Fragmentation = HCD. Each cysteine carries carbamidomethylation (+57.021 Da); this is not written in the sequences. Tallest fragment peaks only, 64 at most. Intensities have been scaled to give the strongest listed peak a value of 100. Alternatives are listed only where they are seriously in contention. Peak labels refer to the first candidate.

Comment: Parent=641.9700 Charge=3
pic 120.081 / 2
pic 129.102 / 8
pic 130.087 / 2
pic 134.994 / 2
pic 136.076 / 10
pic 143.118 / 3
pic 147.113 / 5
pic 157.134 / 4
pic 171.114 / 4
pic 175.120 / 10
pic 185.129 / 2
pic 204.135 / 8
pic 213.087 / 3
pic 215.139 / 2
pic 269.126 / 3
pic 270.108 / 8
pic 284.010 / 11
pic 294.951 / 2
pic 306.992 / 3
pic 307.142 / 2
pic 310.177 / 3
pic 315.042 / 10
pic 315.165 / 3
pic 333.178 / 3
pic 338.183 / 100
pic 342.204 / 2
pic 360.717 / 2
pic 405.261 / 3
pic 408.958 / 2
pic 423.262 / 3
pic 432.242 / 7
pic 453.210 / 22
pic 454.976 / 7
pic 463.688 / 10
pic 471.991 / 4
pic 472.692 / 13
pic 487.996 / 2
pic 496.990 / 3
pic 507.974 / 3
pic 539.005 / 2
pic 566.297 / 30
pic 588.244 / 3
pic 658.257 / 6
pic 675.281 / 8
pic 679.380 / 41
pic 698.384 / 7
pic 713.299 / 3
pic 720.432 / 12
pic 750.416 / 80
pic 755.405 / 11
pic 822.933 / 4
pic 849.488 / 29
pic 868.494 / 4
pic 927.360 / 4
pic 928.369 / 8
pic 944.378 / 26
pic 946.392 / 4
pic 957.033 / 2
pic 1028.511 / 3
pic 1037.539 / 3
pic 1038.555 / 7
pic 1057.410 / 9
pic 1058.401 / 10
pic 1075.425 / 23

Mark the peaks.
136.076 (Imm-Y) | 143.118 (a2) | 157.134 (int. AL-CO) | 171.114 (b2) | 175.120 (y1) | 185.129 (int. AL) | 213.087 (int. PD) | 270.108 (int. PDG) | 338.183 (y2) | 342.204 (int. LLD) | 453.210 (y3) | 566.297 (y4) | 658.257 (b6-NH3) | 675.281 (b6) | 679.380 (y5) | 750.416 (y6) | 849.488 (y7) | 927.360 (b9-NH3) | 944.378 (b9) | 1037.539 (y9) | 1057.410 (b10-H2O) | 1058.401 (b10-NH3) | 1075.425 (b10)

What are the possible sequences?
#1 IGENM(ox)NPDGMVALLDYR (99%)

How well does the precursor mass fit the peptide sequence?
Calculation gives m/z 641.9695, hence an error of +0.8 ppm.

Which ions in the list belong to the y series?
y1, y2, y3, y4, y5, y6, y7 and y9.